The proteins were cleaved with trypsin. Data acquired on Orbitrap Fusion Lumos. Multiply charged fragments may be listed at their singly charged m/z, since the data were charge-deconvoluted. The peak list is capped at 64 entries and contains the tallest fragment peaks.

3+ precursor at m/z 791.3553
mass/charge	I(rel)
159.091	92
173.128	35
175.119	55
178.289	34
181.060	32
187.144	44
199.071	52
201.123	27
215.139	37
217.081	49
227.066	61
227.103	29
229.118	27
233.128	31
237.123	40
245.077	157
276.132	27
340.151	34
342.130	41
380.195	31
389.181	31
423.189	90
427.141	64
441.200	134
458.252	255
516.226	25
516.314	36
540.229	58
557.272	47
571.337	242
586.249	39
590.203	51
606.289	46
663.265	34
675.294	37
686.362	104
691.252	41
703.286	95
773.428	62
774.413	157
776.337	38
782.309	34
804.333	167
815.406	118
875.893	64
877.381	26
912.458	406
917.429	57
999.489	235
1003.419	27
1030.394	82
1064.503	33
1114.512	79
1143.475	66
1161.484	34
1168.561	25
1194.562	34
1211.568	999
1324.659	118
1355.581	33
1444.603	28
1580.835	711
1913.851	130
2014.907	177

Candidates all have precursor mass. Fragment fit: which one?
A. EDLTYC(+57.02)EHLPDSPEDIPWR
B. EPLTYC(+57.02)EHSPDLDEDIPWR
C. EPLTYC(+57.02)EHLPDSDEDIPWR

Choose A, EDLTYC(+57.02)EHLPDSPEDIPWR. b and y ions matched in the spectrum: 18 for A, 6 for B and 7 for C.

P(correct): 99%
Peak assignments: [(159.091, "W immonium"), (175.119, "y1"), (187.144, "int LT-CO"), (201.123, "int DL-CO"), (215.139, "int LT"), (217.081, "a2"), (227.066, "b2-H2O"), (227.103, "int PE"), (229.118, "int DL"), (245.077, "b2"), (340.151, "b3-H2O"), (342.130, "int PED"), (380.195, "int EHL"), (427.141, "int C(+57.02)EH"), (441.200, "b4-H2O"), (458.252, "y3"), (571.337, "y4"), (590.203, "int YC(+57.02)EH"), (606.289, "y10(2+)"), (686.362, "y5"), (782.309, "b6"), (815.406, "y6"), (875.893, "y14(2+)"), (912.458, "y7"), (999.489, "y8"), (1030.394, "b8-H2O"), (1064.503, "y17(2+)"), (1114.512, "y9"), (1143.475, "b9-H2O"), (1161.484, "b9"), (1211.568, "y10"), (1324.659, "y11"), (1913.851, "y15"), (2014.907, "y16")]